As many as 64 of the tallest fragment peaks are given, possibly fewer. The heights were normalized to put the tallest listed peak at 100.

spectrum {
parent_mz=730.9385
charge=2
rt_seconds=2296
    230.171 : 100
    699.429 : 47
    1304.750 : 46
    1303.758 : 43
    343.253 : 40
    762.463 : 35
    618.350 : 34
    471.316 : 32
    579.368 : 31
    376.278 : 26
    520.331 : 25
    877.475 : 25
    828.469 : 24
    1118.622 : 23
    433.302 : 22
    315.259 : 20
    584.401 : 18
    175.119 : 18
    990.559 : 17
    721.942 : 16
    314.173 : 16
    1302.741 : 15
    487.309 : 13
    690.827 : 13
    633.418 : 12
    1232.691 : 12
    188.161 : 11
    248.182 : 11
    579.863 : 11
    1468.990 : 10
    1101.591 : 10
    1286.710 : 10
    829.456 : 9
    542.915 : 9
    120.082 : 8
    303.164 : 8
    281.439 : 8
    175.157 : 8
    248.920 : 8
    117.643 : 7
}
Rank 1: (tmt)-LQIDELSGK(tmt) (99%)
Modifications: a TMT 6/10/11-plex tag on the N-terminus and a TMT 6/10/11-plex tag on K9
Molecular formula: C59[13C]8H115N13[15N]2O20
Explained intensity: 58%
Taxon: Mus musculus
Order not shown by the fragments: none
Peak assignments: 230.171: tag ion, 315.259: a1, 343.253: b1, 376.278: y1, 433.302: y2, 471.316: b2, 520.331: y3, 584.401: b3, 633.418: y4, 699.429: b4, 721.942: precursor-H2O^2, 762.463: y5, 828.469: b5, 877.475: y6, 990.559: y7, 1101.591: y8-NH3, 1118.622: y8

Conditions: The specimen is from Mus musculus. The study compares brain proteomes of wobbler mice, a model of amyotrophic lateral sclerosis (ALS), with wild-type littermates. Samples were TMT-labelled, pooled and fractionated at high pH; each run is one fraction of the pooled mixture. Sample details: material: brain; tmt mix: wobbler and wild type; fraction: 12. Cleavage enzyme: trypsin. Mass spectrometer: Q Exactive.